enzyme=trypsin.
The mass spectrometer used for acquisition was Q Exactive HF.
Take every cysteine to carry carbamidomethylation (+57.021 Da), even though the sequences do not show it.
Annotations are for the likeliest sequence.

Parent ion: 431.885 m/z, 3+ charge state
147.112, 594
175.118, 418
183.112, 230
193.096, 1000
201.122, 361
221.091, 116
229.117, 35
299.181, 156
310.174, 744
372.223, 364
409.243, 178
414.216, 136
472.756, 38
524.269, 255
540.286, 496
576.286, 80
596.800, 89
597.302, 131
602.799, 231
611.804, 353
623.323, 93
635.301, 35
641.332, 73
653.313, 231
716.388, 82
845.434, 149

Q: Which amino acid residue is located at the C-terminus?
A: Lysine (K).

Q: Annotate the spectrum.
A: 147.112 y1+, 299.181 b3+, 310.174 y2+, 409.243 y3+, 524.269 y4+, 540.286 b6+, 576.286 y10++, 602.799 y11-H2O++, 611.804 y11++, 623.323 b7-H2O+, 635.301 y5-H2O+, 641.332 b7+, 653.313 y5+

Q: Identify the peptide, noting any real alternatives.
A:
#1 AARPSGTEDVYK (prob. 99%)

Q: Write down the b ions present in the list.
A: b3, b6 and b7.

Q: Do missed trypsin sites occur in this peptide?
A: The peptide contains none.

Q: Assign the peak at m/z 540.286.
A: Ion b6+ is the peak at m/z 540.286: the first 6 residues (AARPSG), charge 1+.

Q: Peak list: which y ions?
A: y1, y2, y3, y4, y5, y10 and y11.